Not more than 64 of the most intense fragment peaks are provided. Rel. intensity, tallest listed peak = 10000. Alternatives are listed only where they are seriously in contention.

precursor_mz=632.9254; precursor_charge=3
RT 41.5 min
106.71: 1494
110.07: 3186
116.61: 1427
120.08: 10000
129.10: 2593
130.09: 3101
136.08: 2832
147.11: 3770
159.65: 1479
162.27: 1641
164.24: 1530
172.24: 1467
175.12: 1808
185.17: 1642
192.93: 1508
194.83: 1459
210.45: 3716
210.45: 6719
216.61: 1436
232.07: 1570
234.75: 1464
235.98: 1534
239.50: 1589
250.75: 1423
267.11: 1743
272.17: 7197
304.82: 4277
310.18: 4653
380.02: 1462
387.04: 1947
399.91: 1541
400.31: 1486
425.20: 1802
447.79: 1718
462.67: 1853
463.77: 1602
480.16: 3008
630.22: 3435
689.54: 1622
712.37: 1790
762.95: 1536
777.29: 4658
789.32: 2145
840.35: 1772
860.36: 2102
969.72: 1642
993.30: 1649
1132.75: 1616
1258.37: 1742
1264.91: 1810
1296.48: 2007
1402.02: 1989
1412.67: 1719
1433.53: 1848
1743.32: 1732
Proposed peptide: HEM[Oxidation]SEFM[Oxidation]IAC[Carbamidomethyl]GFDYK
Confidence: 99%
Other candidates: none found
Modified residues: oxidation on M3, oxidation on M7 and carbamidomethylation on C10
Chemical formula: C82H117N19O27S3
Monoisotopic mass: 1895.7528 Da
Mass error: +0.8 ppm
Share of listed intensity explained: 39%
Backbone bonds with an ion: 9 of 14
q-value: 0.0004
Source protein: Argininosuccinate synthase (argG, Q8X9M0)
Location: 170-184
Protein's organism: Escherichia coli
Measured neutral mass: 1895.754 Da
Peak labels: 110.07: immonium H | 120.08: immonium F | 129.10: y1-18 | 130.09: y1-17 | 136.08: immonium Y | 147.11: y1 | 267.11: b2 | 310.18: y2 | 425.20: y3 | 462.67: b7^2 | 480.16: internal-C[Carbamidomethyl]GFD | 630.22: b5 | 777.29: b6 | 789.32: y6 | 860.36: y7

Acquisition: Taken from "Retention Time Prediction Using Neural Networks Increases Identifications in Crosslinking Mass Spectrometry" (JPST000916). Organism of origin: Escherichia coli. Recorded for this sample: strain: K-12 BW25113; material: cell lysate (soluble high molecular weight proteome); treatment: crosslinked with disuccinimidyl suberate; extract: SEC fractions pooled, SCX and hSAX fractionation; fraction: SCX 18, hSAX 10. Protein cleavage by trypsin. Instrument for these spectra: Q Exactive.